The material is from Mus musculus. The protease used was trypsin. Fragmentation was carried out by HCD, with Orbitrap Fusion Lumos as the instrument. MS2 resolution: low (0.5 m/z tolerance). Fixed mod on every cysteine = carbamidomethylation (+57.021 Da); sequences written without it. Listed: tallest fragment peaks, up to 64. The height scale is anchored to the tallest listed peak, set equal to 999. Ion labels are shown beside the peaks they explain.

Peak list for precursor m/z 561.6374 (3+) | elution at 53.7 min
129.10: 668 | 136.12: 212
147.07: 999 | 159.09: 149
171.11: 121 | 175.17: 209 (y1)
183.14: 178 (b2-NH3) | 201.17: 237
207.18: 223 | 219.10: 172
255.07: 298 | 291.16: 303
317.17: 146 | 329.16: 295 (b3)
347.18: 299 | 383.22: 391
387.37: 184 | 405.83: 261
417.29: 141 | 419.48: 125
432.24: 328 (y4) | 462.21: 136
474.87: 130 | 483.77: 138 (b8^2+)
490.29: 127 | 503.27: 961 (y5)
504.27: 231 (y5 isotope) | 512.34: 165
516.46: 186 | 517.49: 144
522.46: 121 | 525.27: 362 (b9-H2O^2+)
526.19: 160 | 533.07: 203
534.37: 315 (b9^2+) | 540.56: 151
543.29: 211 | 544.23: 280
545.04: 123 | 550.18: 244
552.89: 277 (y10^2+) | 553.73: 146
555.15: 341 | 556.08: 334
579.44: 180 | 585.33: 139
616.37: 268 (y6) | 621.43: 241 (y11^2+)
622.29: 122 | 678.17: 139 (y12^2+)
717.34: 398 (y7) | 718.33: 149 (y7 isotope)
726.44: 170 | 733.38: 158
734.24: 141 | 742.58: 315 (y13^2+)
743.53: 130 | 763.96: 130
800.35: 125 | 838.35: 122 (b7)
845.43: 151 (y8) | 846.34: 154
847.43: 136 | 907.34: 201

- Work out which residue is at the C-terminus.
  Residue: arginine (R).

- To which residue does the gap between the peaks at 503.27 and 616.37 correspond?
  Observed 113.10, residue mass 113.08, matched to leucine or isoleucine (L/I).

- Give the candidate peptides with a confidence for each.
  AKEIHCVQTIASVAR, probability 0.99

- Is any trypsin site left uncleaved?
  1, namely after K2.